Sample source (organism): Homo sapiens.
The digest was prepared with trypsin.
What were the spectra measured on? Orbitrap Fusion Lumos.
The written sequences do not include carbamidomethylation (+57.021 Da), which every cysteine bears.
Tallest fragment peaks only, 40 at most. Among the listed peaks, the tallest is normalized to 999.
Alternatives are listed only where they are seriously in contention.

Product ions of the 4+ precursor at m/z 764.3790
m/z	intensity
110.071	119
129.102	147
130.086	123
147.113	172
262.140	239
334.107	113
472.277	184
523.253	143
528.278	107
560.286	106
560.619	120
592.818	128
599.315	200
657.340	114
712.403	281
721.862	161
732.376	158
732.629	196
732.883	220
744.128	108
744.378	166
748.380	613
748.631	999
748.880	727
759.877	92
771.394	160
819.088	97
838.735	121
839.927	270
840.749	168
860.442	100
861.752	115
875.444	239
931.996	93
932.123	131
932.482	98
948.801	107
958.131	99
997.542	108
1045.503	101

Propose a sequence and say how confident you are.
RLEEALM(+15.99)ADM(+15.99)LAHVEELARDGEAPLDK (confidence 0.99)

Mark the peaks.
- imm H, 110.071
- y1-H2O, 129.102
- y1-NH3, 130.086
- y1, 147.113
- y2, 262.140
- internal M(+15.99)AD, 334.107
- y4, 472.277
- b9++, 523.253
- b4, 528.278
- y15+++, 560.286
- y15+++ M+1, 560.619
- y11++, 592.818
- b5, 599.315
- y12++, 657.340
- b6, 712.403
- y13++, 721.862
- parent-CH4SO++++, 748.380
- parent-CH4SO++++ M+1, 748.631
- parent-CH4SO++++ M+2, 748.880
- parent-H2O++++, 759.877
- y14++, 771.394
- y15++, 839.927
- b23+++, 861.752
- y16++, 875.444
- y17++, 931.996
- b9, 1045.503